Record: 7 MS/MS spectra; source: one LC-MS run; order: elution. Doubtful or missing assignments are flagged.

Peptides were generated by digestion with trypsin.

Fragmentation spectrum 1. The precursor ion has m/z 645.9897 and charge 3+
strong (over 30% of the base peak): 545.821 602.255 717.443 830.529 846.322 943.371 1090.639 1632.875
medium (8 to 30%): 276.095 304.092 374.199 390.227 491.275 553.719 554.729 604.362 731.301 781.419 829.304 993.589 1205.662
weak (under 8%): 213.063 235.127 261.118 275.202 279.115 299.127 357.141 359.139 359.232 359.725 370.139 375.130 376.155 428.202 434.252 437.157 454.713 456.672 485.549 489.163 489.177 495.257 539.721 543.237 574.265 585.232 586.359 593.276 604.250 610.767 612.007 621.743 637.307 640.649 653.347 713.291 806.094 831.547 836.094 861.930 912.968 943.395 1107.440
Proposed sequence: [+43.0058]-MEANLEDPYILITDKK
Certainty: favoured, 70%
Fragment ions:
m/z 717.44: y6
m/z 846.32: b7
m/z 1090.64: y9
m/z 545.82: y9 2+
m/z 943.37: b8
m/z 830.53: y7
m/z 602.26: b5
m/z 1632.88: y14
m/z 604.36: y5
m/z 731.30: b6
m/z 993.59: y8
m/z 829.30: b7-NH3
m/z 491.28: y4
m/z 390.23: y3
m/z 304.09: b2
m/z 1205.66: y10
m/z 781.42: y13 2+
m/z 276.10: a2
m/z 586.36: y5-H2O
m/z 489.18: b4
m/z 375.13: b3
m/z 585.23: b5-NH3
m/z 713.29: b6-H2O
m/z 275.20: y2
m/z 359.23: y6 2+

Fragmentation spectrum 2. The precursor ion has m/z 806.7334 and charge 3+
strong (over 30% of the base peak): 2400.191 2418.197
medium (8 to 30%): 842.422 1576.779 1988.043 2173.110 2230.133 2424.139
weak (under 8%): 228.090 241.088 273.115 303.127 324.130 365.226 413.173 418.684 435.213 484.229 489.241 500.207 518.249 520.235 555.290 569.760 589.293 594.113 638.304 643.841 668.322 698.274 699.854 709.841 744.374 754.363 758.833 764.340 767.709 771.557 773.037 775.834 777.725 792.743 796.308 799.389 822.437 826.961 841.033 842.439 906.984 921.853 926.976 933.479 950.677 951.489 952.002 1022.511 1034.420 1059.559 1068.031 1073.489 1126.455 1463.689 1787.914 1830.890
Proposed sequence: STGGGASLEFLEGKELPGVAAANDK
Certainty: probable, 90%
Fragment ions:
m/z 2418.20: precursor
m/z 2230.13: y23
m/z 1576.78: b16
m/z 1988.04: y19
m/z 2173.11: y22
m/z 1463.69: b15
m/z 1787.91: y17
m/z 413.17: b6-H2O
m/z 589.29: y6
m/z 500.21: b7-H2O
m/z 842.44: y9
m/z 518.25: y5
m/z 303.13: b4
m/z 699.85: y14 2+

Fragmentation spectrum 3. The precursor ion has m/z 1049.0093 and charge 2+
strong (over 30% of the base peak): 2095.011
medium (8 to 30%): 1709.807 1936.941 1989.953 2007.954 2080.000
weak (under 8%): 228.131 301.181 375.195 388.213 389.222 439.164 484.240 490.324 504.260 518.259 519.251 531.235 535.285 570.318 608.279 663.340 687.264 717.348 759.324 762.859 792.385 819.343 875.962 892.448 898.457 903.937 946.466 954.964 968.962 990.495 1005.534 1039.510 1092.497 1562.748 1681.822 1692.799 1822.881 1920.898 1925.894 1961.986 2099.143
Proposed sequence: LGEHNIEVLEGNEQFINAA
Certainty: secure, 99%
Fragment ions:
m/z 1989.95: b18-H2O
m/z 1936.94: b17
m/z 1709.81: b15
m/z 2007.95: b18
m/z 663.34: y6
m/z 892.45: b8
m/z 388.21: y4
m/z 1822.88: b16
m/z 968.96: b17 2+
m/z 1562.75: b14
m/z 792.39: y7
m/z 535.29: y5
m/z 954.96: y17-H2O 2+
m/z 1692.80: b15-NH3
m/z 1005.53: b9
m/z 518.26: y5-NH3
m/z 1092.50: y10

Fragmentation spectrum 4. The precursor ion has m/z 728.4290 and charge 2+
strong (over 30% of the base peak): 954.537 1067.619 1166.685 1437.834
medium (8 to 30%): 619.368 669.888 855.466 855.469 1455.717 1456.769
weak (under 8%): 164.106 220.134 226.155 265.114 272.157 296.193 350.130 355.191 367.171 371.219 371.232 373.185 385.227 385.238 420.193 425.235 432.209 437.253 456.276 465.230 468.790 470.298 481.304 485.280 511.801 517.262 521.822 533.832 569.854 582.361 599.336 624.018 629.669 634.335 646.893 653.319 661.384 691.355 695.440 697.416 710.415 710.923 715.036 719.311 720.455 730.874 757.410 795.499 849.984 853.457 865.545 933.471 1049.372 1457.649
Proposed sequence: MAGLKPSAVVIVATV
Certainty: secure, 99%
Fragment ions:
m/z 1067.62: b11
m/z 954.54: b10
m/z 1166.69: b12
m/z 619.37: b13 2+
m/z 669.89: b14 2+
m/z 855.47: b9
m/z 373.19: b4
m/z 385.24: internal-IVAT
m/z 272.16: y3-H2O

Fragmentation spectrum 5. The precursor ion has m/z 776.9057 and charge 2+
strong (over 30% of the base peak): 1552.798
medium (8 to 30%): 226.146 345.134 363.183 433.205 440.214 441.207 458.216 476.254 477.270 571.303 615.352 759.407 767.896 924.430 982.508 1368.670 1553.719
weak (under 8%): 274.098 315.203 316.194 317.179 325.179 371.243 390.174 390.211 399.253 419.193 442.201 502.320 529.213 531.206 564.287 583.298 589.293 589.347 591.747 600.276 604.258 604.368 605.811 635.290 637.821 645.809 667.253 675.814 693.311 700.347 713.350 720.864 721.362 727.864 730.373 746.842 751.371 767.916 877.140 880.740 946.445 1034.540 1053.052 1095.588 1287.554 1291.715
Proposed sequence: LASADIETYLLEKS
Certainty: secure, 99%
Fragment ions:
m/z 1552.80: precursor
m/z 458.22: b5
m/z 1368.67: y12
m/z 363.18: y3
m/z 982.51: y8
m/z 440.21: b5-H2O
m/z 767.90: precursor-H2O 2+
m/z 571.30: b6
m/z 700.35: b7
m/z 274.10: internal-SAD
m/z 325.18: b4-H2O
m/z 1095.59: y9
m/z 589.35: y5
m/z 605.81: y10 2+
m/z 946.45: b9-H2O

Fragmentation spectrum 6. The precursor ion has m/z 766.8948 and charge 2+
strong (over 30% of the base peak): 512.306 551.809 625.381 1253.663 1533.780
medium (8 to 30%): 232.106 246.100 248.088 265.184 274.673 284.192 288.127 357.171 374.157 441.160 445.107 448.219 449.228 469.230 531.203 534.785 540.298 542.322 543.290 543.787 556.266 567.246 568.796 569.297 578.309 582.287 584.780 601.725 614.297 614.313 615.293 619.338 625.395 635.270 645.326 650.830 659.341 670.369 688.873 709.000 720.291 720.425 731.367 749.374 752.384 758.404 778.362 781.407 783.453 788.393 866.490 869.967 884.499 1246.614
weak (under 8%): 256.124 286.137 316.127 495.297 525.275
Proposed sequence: IIGIDLGTTNSC[+57.0215]VAV
Certainty: probable, 90%
Fragment ions:
m/z 512.31: b5
m/z 625.40: b6
m/z 284.19: b3
m/z 783.45: b8
m/z 884.50: b9
m/z 448.22: y4
m/z 866.49: b9-H2O

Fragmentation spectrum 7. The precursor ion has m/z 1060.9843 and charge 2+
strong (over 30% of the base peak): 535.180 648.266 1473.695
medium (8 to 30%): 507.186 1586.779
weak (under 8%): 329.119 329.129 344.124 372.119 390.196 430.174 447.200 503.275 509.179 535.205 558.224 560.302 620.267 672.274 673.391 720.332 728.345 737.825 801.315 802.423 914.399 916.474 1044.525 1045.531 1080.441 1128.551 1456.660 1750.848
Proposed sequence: C[+39.9949]DIYLPC[+57.0215]ATQNELGLDGAK
Certainty: favoured, 70%
Fragment ions:
m/z 1473.70: y14
m/z 535.18: b4
m/z 648.27: b5
m/z 1586.78: y15
m/z 507.19: a4
m/z 372.12: b3
m/z 390.20: y4
m/z 560.30: y6
m/z 620.27: a5
m/z 673.39: y7
m/z 802.42: y8
m/z 430.17: internal-PC[+57.0215]AT
m/z 1456.66: y14-NH3
m/z 329.13: internal-PC[+57.0215]A
m/z 728.35: y14-H2O 2+
m/z 916.47: y9
m/z 344.12: a3
m/z 503.28: y5
m/z 1128.55: y11-NH3
m/z 1044.53: y10
m/z 672.27: internal-PC[+57.0215]ATQN